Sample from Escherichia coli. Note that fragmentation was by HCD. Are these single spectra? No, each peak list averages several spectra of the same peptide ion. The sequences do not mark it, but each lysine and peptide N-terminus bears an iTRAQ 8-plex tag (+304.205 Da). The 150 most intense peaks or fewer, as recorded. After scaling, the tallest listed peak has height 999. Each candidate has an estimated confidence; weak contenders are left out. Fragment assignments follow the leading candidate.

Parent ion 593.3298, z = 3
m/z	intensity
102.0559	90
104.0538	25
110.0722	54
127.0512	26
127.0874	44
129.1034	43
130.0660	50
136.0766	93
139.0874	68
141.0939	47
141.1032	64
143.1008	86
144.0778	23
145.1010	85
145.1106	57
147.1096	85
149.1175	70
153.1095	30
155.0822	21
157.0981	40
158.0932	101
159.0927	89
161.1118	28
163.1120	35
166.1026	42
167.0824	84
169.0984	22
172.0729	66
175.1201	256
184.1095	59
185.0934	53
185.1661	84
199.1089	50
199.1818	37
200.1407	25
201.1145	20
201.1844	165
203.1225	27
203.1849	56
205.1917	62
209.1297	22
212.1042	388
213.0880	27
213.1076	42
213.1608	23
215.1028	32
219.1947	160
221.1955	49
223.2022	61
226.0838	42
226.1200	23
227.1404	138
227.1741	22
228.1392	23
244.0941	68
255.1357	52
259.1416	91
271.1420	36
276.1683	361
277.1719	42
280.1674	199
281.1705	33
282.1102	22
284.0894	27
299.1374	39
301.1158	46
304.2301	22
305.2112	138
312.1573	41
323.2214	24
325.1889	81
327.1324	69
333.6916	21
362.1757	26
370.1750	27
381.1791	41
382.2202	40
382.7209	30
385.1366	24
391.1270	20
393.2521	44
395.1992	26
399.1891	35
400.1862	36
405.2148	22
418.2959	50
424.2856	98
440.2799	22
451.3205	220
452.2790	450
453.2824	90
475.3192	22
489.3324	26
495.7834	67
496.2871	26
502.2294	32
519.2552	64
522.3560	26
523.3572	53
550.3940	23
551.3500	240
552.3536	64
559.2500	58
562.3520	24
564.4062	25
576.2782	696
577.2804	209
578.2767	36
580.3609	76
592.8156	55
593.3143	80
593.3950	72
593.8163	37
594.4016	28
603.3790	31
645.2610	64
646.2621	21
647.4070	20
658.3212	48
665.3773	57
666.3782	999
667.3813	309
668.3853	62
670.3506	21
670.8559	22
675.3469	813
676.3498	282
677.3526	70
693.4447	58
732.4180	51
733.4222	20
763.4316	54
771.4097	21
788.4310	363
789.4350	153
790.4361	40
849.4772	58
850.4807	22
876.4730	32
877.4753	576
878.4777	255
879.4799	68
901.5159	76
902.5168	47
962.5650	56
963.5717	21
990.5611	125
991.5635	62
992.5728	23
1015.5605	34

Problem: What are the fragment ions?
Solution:
mz,ion
666.3782,b3
675.3469,y6
576.2782,y5
877.4753,b5
452.2790,b1
212.1042,PN internal
788.4310,y7
276.1683,y2
667.3813,b3 iso1
676.3498,y6 iso1
175.1201,y1
878.4777,b5 iso1
551.3500,b2
577.2804,y5 iso1
789.4350,y7 iso1
305.2112,cleaved tag
990.5611,b6
158.0932,y1-NH3
424.2856,a1
259.1416,y2-NH3
453.2824,b1 iso1
102.0559,immonium E
185.1661,LV-CO internal
325.1889,PNL internal
901.5159,y8
677.3526,y6 iso2
327.1324,DPN internal
244.0941,NE internal
879.4799,b5 iso2
172.0729,GN internal
552.3536,b2 iso1
519.2552,y4
991.5635,b6 iso1
668.3853,b3 iso2
184.1095,PN-CO internal
559.2500,y5-NH3
849.4772,a5
962.5650,a6
763.4316,b4
523.3572,a2
185.0934,DP-CO internal
658.3212,y6-NH3
902.5168,y8 iso1
301.1158,GNE internal
129.1034,VG-CO internal
277.1719,y2 iso1
226.0838,NE-H2O internal
213.1076,PN internal iso1
312.1573,VDP internal
790.4361,y7 iso2
157.0981,VG internal
199.1818,LL-CO internal
400.1862,VGNE internal
271.1420,VGN internal
578.2767,y5 iso2
1015.5605,y9
502.2294,y4-NH3
215.1028,VD internal
213.0880,DP internal
200.1407,NL-CO internal
992.5728,b6 iso2
144.0778,GN-CO internal
228.1392,NL internal
213.1608,LV internal
227.1741,LL internal
405.2148,y3
850.4807,a5 iso1
771.4097,y7-NH3
963.5717,a6 iso1

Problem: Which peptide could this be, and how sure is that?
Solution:
1) FVDPNLLVGNETR (confidence 99%)